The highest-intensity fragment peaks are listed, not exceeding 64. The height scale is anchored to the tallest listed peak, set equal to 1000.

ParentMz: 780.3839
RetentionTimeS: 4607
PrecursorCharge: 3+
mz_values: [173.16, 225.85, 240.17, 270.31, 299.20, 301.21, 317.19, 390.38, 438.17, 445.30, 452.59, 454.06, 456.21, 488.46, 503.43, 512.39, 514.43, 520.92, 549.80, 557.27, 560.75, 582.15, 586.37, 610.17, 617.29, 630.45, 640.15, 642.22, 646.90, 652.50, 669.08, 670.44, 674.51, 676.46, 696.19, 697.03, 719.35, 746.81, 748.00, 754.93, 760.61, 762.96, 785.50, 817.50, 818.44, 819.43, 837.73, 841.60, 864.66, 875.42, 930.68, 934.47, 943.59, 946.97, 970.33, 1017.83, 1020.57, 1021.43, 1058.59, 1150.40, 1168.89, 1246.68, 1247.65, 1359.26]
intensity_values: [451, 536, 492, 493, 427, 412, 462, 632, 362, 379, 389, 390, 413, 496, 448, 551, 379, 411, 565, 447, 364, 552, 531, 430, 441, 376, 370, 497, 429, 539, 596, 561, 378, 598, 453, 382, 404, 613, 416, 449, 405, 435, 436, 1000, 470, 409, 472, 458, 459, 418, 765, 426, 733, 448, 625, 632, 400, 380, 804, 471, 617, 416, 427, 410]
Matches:
#1 EATWESVSMM(ox)LQLGGTVIGSAR, 0.50
#2 EATWESVSM(ox)MLQLGGTVIGSAR, 0.45
Protein match: ATP-dependent 6-phosphofructokinase, muscle type (PFKM, P08237) | Location: 67-88 | Organism: Homo sapiens
Matched peaks (best match): 817.50 (y9) | 1058.59 (y11) | 930.68 (y10) | 390.38 (y4) | 586.37 (y12++) | 488.46 (b4) | 818.44 (y9 isotope) | 173.16 (a2) | 503.43 (y5) | 617.29 (b5) | 760.61 (y8)

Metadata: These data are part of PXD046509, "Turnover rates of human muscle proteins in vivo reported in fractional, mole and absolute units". The sample derives from Homo sapiens. Sample conditions: material: vastus lateralis muscle; clinical group: healthy, physically active; treatment: daily deuterium oxide (D2O) intake; time: day 8 of D2O intake. Protein cleavage by trypsin. MS instrument: Q Exactive HF | fragmentation: HCD. Fragment tolerance: 0.5 m/z.